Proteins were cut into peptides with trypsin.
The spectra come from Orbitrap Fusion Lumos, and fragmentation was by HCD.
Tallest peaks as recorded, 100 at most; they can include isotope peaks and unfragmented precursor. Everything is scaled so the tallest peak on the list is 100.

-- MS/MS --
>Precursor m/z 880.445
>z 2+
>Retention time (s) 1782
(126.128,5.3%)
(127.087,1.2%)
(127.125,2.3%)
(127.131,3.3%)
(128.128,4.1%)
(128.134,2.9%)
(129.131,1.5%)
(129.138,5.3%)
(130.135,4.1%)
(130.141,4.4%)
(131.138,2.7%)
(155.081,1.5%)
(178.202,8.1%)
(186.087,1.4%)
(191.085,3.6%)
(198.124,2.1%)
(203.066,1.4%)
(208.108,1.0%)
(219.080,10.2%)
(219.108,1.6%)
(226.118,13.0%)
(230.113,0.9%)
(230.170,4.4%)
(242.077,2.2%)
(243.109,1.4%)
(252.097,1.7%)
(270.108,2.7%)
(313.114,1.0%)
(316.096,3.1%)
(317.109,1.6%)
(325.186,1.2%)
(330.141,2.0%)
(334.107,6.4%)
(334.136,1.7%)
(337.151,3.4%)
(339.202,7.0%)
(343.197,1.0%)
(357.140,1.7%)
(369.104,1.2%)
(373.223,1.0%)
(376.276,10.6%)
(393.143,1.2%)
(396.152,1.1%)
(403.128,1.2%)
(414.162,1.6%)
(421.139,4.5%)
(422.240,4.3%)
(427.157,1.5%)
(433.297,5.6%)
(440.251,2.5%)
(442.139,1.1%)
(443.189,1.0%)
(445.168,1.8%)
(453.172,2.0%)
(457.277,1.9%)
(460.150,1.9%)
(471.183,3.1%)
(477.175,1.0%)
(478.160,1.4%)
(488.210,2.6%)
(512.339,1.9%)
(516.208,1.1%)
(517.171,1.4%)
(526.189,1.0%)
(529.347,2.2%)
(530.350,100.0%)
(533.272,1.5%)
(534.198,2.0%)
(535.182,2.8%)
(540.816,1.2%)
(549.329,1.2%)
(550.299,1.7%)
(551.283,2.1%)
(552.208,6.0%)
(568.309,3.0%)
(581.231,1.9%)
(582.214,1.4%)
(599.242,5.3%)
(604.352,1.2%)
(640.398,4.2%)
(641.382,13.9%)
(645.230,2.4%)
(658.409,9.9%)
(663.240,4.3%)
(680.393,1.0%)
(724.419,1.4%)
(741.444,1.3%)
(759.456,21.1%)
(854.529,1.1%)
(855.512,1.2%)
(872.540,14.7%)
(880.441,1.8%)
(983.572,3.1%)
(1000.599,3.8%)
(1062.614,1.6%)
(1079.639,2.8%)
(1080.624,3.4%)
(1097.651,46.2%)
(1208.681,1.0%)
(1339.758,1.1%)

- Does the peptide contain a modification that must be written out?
  Yes. Present: oxidation on M1 and a TMT 6/10/11-plex tag on K15.

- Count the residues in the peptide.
  Its length is 15 residues.

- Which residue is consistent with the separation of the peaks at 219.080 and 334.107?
  Between the peaks lies a gap of 115.027, matching aspartate (D), for which the residue mass is 115.027.

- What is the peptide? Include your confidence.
  * M[Oxidation]ADSGGQPQLTQPGK[TMT6plex] (99%)

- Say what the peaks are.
  126.128 reporter ion, 127.125 reporter ion, 127.131 reporter ion, 128.128 reporter ion, 128.134 reporter ion, 129.131 reporter ion, 129.138 reporter ion, 130.135 reporter ion, 130.141 reporter ion, 131.138 reporter ion, 155.081 b2-CH4SO, 186.087 internal-GQ, 191.085 a2, 198.124 internal-QP-CO, 203.066 internal-DS, 219.080 b2, 226.118 internal-QP, 230.113 internal-TQ, 230.170 whole tag, 243.109 internal-GGQ, 270.108 b3-CH4SO, 316.096 b3-H2O, 317.109 internal-DSGG, 325.186 internal-QLT-H2O, 330.141 internal-SGGQ, 334.107 b3, 339.202 internal-PQL, 343.197 internal-QLT, 357.140 b4-CH4SO, 376.276 y1, 393.143 a4, 403.128 b4-H2O, 414.162 b5-CH4SO, 421.139 b4, 433.297 y2, 440.251 internal-PQLT, 460.150 b5-H2O, 471.183 b6-CH4SO, 478.160 b5, 512.339 y3-H2O, 517.171 b6-H2O, 530.350 y3, 535.182 b6, 540.816 y8-NH3²⁺, 549.329 y8²⁺, 568.309 internal-PQLTQ, 599.242 b7-CH4SO, 604.352 y9-H2O²⁺, 640.398 y4-H2O, 641.382 y4-NH3, 645.230 b7-H2O, 658.409 y4, 663.240 b7, 741.444 y5-H2O, 759.456 y5, 854.529 y6-H2O, 855.512 y6-NH3, 872.540 y6, 880.441 precursor²⁺, 983.572 y7-NH3, 1000.599 y7, 1079.639 y8-H2O, 1080.624 y8-NH3, 1097.651 y8, 1208.681 y9-NH3, 1339.758 y11

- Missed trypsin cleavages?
  Missed cleavages: none.